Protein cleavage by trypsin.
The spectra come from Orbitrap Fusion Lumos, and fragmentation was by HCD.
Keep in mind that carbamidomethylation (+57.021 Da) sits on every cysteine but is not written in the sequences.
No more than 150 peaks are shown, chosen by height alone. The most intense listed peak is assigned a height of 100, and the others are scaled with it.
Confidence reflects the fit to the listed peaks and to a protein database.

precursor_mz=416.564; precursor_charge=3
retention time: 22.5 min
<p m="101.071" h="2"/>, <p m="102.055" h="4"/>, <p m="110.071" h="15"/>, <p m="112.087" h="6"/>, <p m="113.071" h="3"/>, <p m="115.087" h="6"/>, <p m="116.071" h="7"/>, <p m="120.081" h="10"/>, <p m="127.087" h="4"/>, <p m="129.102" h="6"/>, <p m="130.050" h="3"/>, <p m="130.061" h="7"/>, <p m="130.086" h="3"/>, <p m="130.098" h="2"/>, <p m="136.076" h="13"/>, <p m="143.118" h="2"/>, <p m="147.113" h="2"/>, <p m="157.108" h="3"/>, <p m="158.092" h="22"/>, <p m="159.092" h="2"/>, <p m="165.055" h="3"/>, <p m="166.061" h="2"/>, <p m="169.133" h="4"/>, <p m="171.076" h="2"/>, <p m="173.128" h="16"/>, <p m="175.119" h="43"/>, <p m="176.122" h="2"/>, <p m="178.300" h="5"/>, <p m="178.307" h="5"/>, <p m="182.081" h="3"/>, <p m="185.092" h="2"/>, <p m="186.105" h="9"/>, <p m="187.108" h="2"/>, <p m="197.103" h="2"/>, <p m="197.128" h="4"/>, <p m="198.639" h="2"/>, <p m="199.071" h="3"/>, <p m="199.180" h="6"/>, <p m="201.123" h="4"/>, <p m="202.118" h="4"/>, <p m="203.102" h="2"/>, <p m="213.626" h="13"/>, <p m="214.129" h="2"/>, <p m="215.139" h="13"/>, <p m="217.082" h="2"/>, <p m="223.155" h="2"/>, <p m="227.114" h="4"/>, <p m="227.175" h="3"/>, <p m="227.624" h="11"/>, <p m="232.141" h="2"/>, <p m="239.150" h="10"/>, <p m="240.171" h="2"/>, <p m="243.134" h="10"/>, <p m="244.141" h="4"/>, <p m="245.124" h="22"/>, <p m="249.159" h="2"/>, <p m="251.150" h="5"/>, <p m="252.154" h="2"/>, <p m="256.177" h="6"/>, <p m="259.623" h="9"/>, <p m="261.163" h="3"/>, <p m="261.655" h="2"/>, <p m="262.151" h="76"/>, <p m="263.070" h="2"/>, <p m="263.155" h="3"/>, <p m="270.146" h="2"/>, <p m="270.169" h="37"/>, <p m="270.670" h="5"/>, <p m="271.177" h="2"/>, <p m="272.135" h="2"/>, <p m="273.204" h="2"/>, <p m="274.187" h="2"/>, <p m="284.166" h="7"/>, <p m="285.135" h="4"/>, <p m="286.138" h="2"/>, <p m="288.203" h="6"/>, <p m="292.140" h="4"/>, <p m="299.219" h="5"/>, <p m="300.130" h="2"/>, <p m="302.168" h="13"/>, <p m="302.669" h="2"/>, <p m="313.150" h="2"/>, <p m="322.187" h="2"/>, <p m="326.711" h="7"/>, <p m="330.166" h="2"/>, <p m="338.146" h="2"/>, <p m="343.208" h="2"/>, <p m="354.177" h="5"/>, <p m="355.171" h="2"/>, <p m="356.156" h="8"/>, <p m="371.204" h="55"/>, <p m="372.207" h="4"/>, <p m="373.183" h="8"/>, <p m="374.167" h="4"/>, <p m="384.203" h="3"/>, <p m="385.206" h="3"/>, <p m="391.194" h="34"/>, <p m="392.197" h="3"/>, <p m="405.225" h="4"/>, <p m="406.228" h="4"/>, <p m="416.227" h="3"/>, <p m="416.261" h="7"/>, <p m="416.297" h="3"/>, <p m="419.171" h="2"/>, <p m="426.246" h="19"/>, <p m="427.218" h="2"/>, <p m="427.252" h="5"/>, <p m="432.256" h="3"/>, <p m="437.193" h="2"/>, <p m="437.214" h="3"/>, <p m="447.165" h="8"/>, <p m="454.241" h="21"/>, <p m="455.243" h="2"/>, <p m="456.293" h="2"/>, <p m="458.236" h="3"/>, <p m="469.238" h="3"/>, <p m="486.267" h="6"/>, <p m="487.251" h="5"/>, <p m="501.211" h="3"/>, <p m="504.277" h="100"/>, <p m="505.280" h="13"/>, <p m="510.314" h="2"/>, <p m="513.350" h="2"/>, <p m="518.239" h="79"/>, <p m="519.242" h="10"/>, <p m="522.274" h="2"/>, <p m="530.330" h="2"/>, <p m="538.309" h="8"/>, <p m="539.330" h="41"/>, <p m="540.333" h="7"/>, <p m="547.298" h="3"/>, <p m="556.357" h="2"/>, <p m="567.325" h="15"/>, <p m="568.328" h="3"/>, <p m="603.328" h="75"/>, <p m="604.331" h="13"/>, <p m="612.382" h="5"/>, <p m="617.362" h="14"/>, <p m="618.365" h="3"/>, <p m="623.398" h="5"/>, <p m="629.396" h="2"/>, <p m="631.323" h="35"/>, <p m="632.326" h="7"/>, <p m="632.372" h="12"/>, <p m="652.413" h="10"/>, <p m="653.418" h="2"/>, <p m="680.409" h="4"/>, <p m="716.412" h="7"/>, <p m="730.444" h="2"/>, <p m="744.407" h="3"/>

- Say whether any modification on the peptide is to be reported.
  Yes. Modification entry: oxidation on M4.

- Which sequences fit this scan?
    VRDM[+15.9949]LILESR - very high

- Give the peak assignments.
  102.055 [imm(E)], 112.087 [imm(R-NH3)], 120.081 [b2-NH3(2+)], 157.108 [y1-H2O], 158.092 [y1-NH3], 175.119 [y1], 176.122 [y1 M+1], 186.105 [b3(2+)], 199.071 [ES-H2O internal], 199.180 [LI-CO internal], 215.139 [LE-CO internal], 217.082 [ES internal], 227.175 [LI internal], 239.150 [b2-NH3], 243.134 [LE internal], 244.141 [y2-H2O], 245.124 [y2-NH3], 256.177 [b2], 259.623 [b4(2+)], 262.151 [y2], 263.070 [DM[+15.9949] internal], 263.155 [y2 M+1], 272.135 [RD internal], 330.166 [LES internal], 343.208 [a3], 354.177 [b3-NH3], 371.204 [b3], 372.207 [b3 M+1], 373.183 [y3-H2O], 374.167 [y3-NH3], 391.194 [y3], 392.197 [y3 M+1], 419.171 [RDM[+15.9949] internal], 454.241 [b4-CH4SO], 455.243 [b4-CH4SO M+1], 486.267 [y4-H2O], 487.251 [y4-NH3], 501.211 [b4-NH3], 504.277 [y4], 505.280 [y4 M+1], 518.239 [b4], 519.242 [b4 M+1], 567.325 [b5-CH4SO], 568.328 [b5-CH4SO M+1], 603.328 [a5], 604.331 [a5 M+1], 617.362 [y5], 618.365 [y5 M+1], 631.323 [b5], 632.326 [b5 M+1], 680.409 [b6-CH4SO], 716.412 [a6], 730.444 [y6], 744.407 [b6]

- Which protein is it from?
  Tyrosinase copper-binding domain-containing protein (O3P69_015331, A0AAW0T4M2), residues 339 to 348 (other genes whose proteins hold it: 6).

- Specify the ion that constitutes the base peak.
  The peak at m/z 504.277 belongs to y4, i.e. the last 4 residues (LESR), charge 1+.

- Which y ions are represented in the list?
  y1, y2, y3, y4, y5 and y6.